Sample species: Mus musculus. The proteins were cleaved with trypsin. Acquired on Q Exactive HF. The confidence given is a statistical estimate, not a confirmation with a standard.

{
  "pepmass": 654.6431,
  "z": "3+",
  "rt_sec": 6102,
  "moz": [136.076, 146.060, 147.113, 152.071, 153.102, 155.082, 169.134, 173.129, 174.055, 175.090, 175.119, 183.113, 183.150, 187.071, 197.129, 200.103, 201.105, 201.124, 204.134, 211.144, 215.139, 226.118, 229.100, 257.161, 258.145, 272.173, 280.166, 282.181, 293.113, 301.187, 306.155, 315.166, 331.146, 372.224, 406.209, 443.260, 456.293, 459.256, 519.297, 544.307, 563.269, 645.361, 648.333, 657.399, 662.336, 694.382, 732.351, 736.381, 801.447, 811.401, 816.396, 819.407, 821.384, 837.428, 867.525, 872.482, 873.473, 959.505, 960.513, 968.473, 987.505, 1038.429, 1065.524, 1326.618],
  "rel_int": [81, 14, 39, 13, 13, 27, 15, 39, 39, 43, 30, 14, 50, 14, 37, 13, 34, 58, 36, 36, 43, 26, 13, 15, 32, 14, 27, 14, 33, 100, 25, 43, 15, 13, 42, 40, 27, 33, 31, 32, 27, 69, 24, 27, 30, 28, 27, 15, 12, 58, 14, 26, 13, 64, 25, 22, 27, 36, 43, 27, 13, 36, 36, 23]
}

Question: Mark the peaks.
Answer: 136.076 immonium Y, 147.113 y1, 175.090 a2, 257.161 y2-18, 258.145 y2-17, 306.155 PAH internal, 331.146 b3, 406.209 y3, 519.297 y4, 648.333 y5, 732.351 y12(2+), 811.401 y6, 816.396 y14(2+), 1038.429 b10, 1326.618 y11

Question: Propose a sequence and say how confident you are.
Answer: MAQPAHASDEIYEIMQK (99%)

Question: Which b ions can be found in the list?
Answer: b3 and b10.

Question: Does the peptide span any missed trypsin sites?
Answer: It has none.

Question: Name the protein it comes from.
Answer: Platelet-derived growth factor receptor beta (Pdgfrb, P05622), residues 922 to 938.